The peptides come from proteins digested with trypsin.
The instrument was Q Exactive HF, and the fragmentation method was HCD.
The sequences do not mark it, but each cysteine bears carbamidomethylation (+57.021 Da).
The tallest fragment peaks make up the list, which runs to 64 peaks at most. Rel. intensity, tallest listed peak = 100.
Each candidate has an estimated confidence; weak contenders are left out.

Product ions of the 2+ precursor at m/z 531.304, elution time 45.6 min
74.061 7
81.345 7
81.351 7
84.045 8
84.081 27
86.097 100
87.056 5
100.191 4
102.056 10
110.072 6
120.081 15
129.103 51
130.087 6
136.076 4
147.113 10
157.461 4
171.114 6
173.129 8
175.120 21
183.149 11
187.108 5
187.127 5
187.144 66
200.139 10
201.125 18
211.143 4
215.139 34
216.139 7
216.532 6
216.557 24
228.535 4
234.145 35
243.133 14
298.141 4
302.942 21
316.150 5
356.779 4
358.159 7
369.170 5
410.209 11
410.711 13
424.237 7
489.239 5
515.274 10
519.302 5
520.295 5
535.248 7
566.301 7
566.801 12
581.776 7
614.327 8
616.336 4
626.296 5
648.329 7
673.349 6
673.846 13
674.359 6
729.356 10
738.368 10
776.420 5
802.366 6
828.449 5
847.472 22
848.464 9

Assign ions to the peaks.
imm(L/I) = 86.097 | a2 = 187.144 | y1-H2O = 129.103 | y2 = 234.145 | b2 = 215.139 | imm(K-NH3) = 84.081 | y7 = 847.472 | y1 = 147.113 | a1 = 74.061 | y7²⁺ = 424.237 | y4 = 535.248 | y5 = 648.329 | y1-NH3 = 130.087 | b7 = 828.449 | y6 = 776.420

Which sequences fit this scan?
TIAKLWDSK, 99%

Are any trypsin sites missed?
1, located after K4.

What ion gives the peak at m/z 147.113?
The signal at m/z 147.113 corresponds to y1, namely the last residue (K), charge 1+.